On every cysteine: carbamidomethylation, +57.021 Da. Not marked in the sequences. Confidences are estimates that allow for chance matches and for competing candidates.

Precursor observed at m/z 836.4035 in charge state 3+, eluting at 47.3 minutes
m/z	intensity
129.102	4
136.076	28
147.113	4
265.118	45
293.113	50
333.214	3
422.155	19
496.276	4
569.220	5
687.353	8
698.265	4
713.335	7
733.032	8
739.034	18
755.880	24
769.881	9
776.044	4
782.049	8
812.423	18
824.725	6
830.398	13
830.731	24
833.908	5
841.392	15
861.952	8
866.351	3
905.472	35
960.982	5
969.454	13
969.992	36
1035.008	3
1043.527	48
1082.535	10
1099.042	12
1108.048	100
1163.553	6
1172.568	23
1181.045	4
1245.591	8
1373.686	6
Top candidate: YEEFESVLHKYLQSEEYSVK
Reliability: 0.99
Alternative assignments: none found
PTMs: none | Precursor mass error: -0.7 ppm | Share of listed intensity explained: 97% | Cleavages seen: 16 of 19 | Observed mass: 2506.189 Da | Stretches of unproven order: S14-E16, S18-V19
Matched peaks: 129.102 y1-H2O, 136.076 imm(Y), 147.113 y1, 265.118 a2, 293.113 b2, 333.214 y3, 422.155 b3, 496.276 y4, 569.220 b4, 687.353 y11²⁺, 698.265 b5, 713.335 b11²⁺, 739.034 y18³⁺, 755.880 y12²⁺, 769.881 b12²⁺, 782.049 y19³⁺, 812.423 y13²⁺, 830.398 p-H2O³⁺, 830.731 p-NH3³⁺, 833.908 b13²⁺, 841.392 y7, 861.952 y14²⁺, 866.351 b7-H2O, 905.472 y15²⁺, 960.982 y16-H2O²⁺, 969.454 y8, 969.992 y16²⁺, 1035.008 y17-NH3²⁺, 1043.527 y17²⁺, 1082.535 y9, 1099.042 y18-H2O²⁺, 1108.048 y18²⁺, 1163.553 y19-H2O²⁺, 1172.568 y19²⁺, 1181.045 b19²⁺, 1245.591 y10, 1373.686 y11

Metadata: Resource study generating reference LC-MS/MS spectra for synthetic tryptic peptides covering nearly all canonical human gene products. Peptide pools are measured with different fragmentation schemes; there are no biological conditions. Sample conditions: run type: standard. MS2 fragmentation method: HCD. No biological sample was used; the peptides were synthesised.